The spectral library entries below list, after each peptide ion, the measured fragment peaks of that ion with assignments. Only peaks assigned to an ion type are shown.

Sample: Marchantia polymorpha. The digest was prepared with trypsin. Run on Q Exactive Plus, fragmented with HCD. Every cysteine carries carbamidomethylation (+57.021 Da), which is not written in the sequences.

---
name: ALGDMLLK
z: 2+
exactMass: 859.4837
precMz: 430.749
mz: [789.452,676.368,619.349,504.320,417.179,395.232,373.279,304.095,286.138,260.196,245.131,242.185,185.128,171.112,157.133,147.113,143.117,130.086,129.102,104.053]
rel_int: [0.071,0.768,0.027,0.115,0.179,0.035,0.041,0.213,0.030,0.177,0.022,0.023,0.187,0.024,1.000,0.207,0.021,0.088,0.138,0.092]
ion: ["y7","y6","y5","y4","int(LGDM)","y7++","y3","int(GDM)","int(LGD)","y2","int(ML)","y2-H2O","b2","int(LG)","a2","y1","int(LG-CO)","y1-NH3","y1-H2O","M immonium"]
How sure: 99%

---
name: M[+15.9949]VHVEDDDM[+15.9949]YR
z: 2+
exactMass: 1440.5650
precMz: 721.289
mz: [1195.469,1058.410,994.411,959.338,895.347,830.295,715.274,712.290,689.285,600.236,598.238,566.237,485.218,483.238,455.241,421.219,419.240,384.168,366.159,320.172,247.108,219.116,175.119,136.075,110.071]
rel_int: [0.221,0.300,0.226,0.425,0.235,0.116,0.080,0.069,1.000,0.083,0.772,0.250,0.103,0.082,0.183,0.076,0.055,0.349,0.077,0.210,0.049,0.271,0.227,0.067,0.350]
ion: ["y9","y8","y8-CH4SO","y7","y7-CH4SO","y6","y5","p-H2O++","p-CH4SO++","y4","y9++","y9-CH4SO++","y3","b4","a4","y3-CH4SO","b4-CH4SO","b3","b3-H2O","y2-H2O","b2","a2","y1","Y immonium","H immonium"]
How sure: 99%

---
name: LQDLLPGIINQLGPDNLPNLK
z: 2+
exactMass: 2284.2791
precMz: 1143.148
mz: [1816.026,1702.940,1685.910,1605.889,1435.779,1322.698,1208.656,1191.624,1080.598,967.516,910.494,908.515,851.973,850.499,843.459,737.418,719.402,698.416,623.345,583.342,565.332,555.347,495.289,471.292,470.258,453.231,452.248,442.263,381.248,357.174,342.200,325.186,268.164,244.091,242.148,229.117,227.174,212.101,201.122,129.102]
rel_int: [0.052,1.000,0.082,0.059,0.194,0.189,0.039,0.048,0.149,0.394,0.152,0.084,0.677,0.090,0.067,0.064,0.055,0.092,0.069,0.190,0.040,0.205,0.046,0.413,0.619,0.117,0.047,0.213,0.069,0.630,0.249,0.038,0.077,0.092,0.181,0.128,0.056,0.033,0.035,0.036]
ion: ["y17","y16","y16-NH3","y15","y13","y12","y11","y11-NH3","y10","y9","y8","y17++","y16++","b8","y16-NH3++","b7","b7-H2O","y6","int(PGIINQ)","b5","b5-H2O","a5","int(PGIIN)","y4","b4","b4-NH3","b4-H2O","a4","int(LLPG)","b3","int(DLL)","int(NLP)","int(LPG)","int(QD)","b2","int(DL)","int(LL)","int(PN)","int(DL-CO)","y1-H2O"]
How sure: 99%

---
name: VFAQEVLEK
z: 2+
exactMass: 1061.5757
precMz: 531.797
mz: [963.512,816.444,745.405,728.380,727.392,617.348,488.308,482.260,428.213,389.238,329.143,318.180,276.155,258.145,247.143,243.133,229.117,219.149,219.113,215.138,201.123,200.102,191.117,147.112,130.086,129.102,120.081,102.055,101.071]
rel_int: [0.287,0.988,0.197,0.089,0.045,0.141,0.126,0.047,0.117,0.156,0.101,0.060,0.066,0.064,0.411,0.150,0.056,0.987,0.081,0.073,0.050,0.116,0.079,0.210,0.190,0.210,1.000,0.055,0.071]
ion: ["y8","y7","y6","y6-NH3","y6-H2O","y5","y4","y8++","int(AQEV)","y3","int(AQE)","b3","y2","y2-H2O","b2","int(LE)","int(EV)","a2","int(FA)","int(LE-CO)","int(EV-CO)","int(AQ)","int(FA-CO)","y1","y1-NH3","y1-H2O","F immonium","E immonium","Q immonium"]
How sure: 99%